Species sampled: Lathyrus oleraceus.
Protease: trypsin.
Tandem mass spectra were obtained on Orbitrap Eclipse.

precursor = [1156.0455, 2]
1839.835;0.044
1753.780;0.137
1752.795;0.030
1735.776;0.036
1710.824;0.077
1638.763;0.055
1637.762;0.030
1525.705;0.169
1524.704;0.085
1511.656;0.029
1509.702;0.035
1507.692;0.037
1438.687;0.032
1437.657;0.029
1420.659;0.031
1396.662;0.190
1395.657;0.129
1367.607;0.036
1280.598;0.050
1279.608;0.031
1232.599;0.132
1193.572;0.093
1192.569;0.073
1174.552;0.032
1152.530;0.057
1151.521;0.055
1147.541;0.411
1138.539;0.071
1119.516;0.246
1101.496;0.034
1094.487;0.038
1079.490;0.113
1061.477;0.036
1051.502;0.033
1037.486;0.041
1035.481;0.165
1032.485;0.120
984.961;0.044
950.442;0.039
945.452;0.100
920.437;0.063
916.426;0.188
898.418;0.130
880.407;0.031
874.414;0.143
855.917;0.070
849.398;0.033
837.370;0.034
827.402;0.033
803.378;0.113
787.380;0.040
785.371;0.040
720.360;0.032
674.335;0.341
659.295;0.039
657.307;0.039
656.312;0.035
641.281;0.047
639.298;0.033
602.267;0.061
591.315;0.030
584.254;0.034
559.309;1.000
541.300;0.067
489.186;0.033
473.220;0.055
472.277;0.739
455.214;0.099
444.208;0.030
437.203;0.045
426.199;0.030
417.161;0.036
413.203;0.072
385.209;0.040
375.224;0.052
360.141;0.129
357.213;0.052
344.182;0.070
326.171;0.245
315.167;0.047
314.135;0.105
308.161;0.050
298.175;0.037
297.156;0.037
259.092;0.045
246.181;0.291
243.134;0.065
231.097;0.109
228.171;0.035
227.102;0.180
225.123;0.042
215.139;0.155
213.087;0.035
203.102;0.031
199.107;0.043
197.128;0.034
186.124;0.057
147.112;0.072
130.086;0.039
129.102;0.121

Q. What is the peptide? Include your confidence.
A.
#1 EITEEGKEYLSSAAEN(deam)SPEVK, probability 0.99

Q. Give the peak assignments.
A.
129.10	y1-H2O
130.09	y1-NH3
147.11	y1
186.12	GK internal
199.11	PE-CO internal
203.10	TE-CO internal
213.09	TE-H2O internal
215.14	a2
225.12	b2-H2O
227.10	PE internal
228.17	y2-H2O
231.10	TE internal
243.13	b2
246.18	y2
259.09	EE internal
297.16	EGK-H2O internal
314.14	SPE internal
315.17	EGK internal
326.17	b3-H2O
344.18	b3
357.21	y3-H2O
360.14	TEE internal
375.22	y3
413.20	SPEV internal
417.16	TEEG internal
444.21	EEGK internal
455.21	b4-H2O
472.28	y4
473.22	b4
541.30	y5-H2O
559.31	y5
584.25	b5-H2O
602.27	b5
641.28	b6-H2O
657.31	y6-NH3
674.34	y6
785.37	y7-H2O
787.38	b7
803.38	y7
874.41	y8
898.42	b8-H2O
916.43	b8
945.45	y9
1032.49	y10
1061.48	b9-H2O
1079.49	b9
1101.50	y11-H2O
1119.52	y11
1147.54	parent-NH3^2+
1174.55	b10-H2O
1192.57	b10
1193.57	b10 M+1
1232.60	y12
1279.61	b11
1395.66	y13
1396.66	y13 M+1
1420.66	b13-NH3
1507.69	y14-NH3
1524.70	y14
1637.76	b15
1638.76	b15 M+1
1752.80	b16